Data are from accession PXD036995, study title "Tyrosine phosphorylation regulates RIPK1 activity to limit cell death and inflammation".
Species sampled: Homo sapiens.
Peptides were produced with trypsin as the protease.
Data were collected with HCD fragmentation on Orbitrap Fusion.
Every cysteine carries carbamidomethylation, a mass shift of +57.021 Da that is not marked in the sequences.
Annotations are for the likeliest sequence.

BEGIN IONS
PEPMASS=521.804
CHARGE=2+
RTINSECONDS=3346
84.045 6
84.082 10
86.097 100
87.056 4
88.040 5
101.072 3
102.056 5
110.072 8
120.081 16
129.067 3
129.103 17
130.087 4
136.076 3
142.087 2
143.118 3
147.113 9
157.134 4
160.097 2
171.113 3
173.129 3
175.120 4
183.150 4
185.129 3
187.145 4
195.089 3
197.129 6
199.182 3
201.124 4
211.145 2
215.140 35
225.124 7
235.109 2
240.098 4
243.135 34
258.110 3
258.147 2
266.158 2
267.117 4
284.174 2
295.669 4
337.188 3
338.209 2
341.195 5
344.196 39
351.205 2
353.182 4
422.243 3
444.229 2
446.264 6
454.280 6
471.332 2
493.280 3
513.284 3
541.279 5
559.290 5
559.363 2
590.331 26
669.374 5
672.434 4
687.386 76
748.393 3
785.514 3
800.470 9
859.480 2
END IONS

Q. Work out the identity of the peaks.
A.
  86.10 imm L/I
  687.39 y7
  344.20 y7++
  215.14 a2
  243.14 b2
  590.33 y6
  129.10 y1-H2O
  120.08 imm F
  84.08 imm K-NH3
  800.47 y8
  147.11 y1
  225.12 b2-H2O
  84.05 imm E-H2O
  102.06 a1
  541.28 int. PPAAGF
  295.67 y6++
  130.09 y1-NH3
  183.15 int. LP-CO
  493.28 y5
  337.19 int. PPAA
  422.24 y4
  129.07 int. AG
  101.07 int. AG-CO
  513.28 precursor-NH3++
  444.23 int. PAAGF
  211.15 int. LP
  351.21 y3
  338.21 b3-H2O

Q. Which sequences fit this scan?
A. ELLPPAAGFK (prob. 99%)

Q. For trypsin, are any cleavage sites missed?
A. No site was missed.

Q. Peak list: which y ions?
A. y1, y3, y4, y5, y6, y7 and y8.